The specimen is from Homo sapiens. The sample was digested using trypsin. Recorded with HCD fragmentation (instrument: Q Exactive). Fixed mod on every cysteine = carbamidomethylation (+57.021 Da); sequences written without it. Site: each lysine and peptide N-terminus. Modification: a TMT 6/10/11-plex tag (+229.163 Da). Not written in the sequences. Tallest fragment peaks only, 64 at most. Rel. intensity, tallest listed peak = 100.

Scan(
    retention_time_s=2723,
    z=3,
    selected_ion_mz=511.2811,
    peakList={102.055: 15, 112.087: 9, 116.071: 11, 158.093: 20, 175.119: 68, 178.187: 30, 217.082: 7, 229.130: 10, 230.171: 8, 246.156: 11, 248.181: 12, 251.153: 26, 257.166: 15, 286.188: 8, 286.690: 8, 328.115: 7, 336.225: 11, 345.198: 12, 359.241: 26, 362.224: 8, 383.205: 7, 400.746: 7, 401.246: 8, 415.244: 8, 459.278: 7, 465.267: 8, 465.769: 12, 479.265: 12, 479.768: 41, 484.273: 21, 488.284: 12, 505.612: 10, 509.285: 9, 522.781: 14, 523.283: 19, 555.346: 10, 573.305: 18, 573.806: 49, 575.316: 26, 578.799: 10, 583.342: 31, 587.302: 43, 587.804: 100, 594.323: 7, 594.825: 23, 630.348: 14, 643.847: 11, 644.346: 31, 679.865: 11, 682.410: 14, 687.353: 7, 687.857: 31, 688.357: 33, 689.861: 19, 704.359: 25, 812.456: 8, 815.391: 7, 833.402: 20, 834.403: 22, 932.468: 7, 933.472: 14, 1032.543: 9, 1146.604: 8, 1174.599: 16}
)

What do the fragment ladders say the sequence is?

The neutral mass is 1530.821 Da for the 3+ precursor at m/z 511.2811.

Here is the y series, read from the C-terminus and starting from water plus a proton (19.018):
y1 175.119: +156.101 = R
y2 246.156: +71.037 = A
y3 359.241: +113.085 = L/I
y4 488.284: +129.043 = E
y5 575.316: +87.032 = S
y6 704.359: +129.043 = E
y7 833.402: +129.043 = E
y8 932.468: +99.066 = V
Taking the last y ion from MH+ leaves 599.36 = an open gap

That gives (599.36 Da)VEESELAR; these steps do not settle the rest. Mass does not tell L from I, so L stands for either.

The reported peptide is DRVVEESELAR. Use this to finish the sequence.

599.36 = (+229.16)-DRV (calculated 599.359)
Peptide mass: 1530.820 Da (calculated).

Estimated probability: 0.99
Explained peaks: E immonium 102.06, R-NH3 immonium 112.09, y1-NH3 158.09, y1 175.12, y2-NH3 229.13, intact tag 230.17, y2 246.16, b2^2 251.15, b1 345.20, y3 359.24, b6^2 479.27, b2-NH3 484.27, y4 488.28, b7^2 522.78, y5 575.32, b3-NH3 583.34, b8^2 587.30, y10^2 594.32, b9^2 643.85, b4-NH3 682.41, y6 704.36, y7-H2O 815.39, y7 833.40, y8 932.47